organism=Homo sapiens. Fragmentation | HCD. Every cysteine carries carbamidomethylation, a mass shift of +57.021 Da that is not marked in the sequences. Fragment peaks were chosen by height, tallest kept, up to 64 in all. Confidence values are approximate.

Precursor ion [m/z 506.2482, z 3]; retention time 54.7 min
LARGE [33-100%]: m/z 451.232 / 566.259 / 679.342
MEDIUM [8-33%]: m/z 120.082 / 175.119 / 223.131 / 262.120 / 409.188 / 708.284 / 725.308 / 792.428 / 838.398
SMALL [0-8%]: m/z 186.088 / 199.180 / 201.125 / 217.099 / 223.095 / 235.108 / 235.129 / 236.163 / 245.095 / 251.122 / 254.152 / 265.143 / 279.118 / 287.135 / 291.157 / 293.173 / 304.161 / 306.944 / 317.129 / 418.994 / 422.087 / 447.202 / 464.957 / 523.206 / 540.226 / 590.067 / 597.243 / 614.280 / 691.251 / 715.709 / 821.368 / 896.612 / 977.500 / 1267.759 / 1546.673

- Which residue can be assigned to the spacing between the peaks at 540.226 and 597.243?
  Gap 57.017: glycine (G), residue mass 57.021.

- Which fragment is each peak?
  y1 +R at 175.119, y2 +E at 304.161, y3 +F at 451.232, y4 +D at 566.259, y5 +L at 679.342, y6 +L at 792.428, y8 +GQ at 977.500, b2 +FN at 262.120, b3 +F at 409.188, b4 +M at 540.226, b5 +G at 597.243, b6 +Q at 725.308, b7 +L at 838.398, y2-NH3 at 287.135, b2-NH3 at 245.095, b4-NH3 at 523.206, b6-NH3 at 708.284, b7-NH3 at 821.368, int. GQ at 186.088, int. FM-CO at 251.122, int. FM at 279.118, int. MGQ at 317.129, immonium F at 120.082

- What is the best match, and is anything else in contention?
  FNFMGQLLDFER
Reliability: near certain, 99%
Next best: nothing close